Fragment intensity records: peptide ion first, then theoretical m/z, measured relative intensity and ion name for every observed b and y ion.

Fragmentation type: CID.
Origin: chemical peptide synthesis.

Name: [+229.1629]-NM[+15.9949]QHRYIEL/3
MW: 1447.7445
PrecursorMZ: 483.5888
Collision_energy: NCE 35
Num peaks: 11
261.145 1 y2
344.213 1 b1
378.687 3 b4^2
415.730 2 y6^2
456.737 16 b5^2
538.269 8 b6^2
594.811 43 b7^2
619.307 2 b3
659.332 100 b8^2
693.393 4 y5
830.452 2 y6

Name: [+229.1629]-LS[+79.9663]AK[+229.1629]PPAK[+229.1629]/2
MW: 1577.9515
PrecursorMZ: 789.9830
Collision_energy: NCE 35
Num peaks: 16
343.254 5 b1
376.276 9 y1
447.313 3 y2
499.842 2 y5^2
510.253 2 b2
535.360 5 y6^2
544.366 4 y3
581.290 1 b3
602.349 10 b7^2
618.859 3 y7^2
641.418 100 y4
938.548 51 b4
998.676 9 y5
1069.713 17 y6
1203.690 2 b7
1236.712 1 y7

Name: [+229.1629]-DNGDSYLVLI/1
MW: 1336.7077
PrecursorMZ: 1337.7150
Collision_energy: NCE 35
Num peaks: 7
459.240 1 b2
631.289 28 b4
718.320 5 b5
881.384 17 b6
994.468 58 b7
1093.536 100 b8
1206.620 75 b9

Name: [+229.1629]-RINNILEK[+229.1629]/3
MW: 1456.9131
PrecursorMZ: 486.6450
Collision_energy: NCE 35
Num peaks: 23
188.642 1 y1^2
193.639 2 b1^2
307.203 10 b3^2
309.705 4 y3^2
364.224 53 b4^2
376.276 52 y1
386.271 5 b1
420.766 44 b5^2
477.308 36 b6^2
480.290 5 y6^2
499.355 1 b2
505.318 87 y2
541.830 43 b7^2
613.398 3 b3
618.402 100 y3
727.441 11 b4
731.486 12 y4
840.525 10 b5
845.529 2 y5
953.609 3 b6
959.572 1 y6
1072.656 1 y7
1082.652 3 b7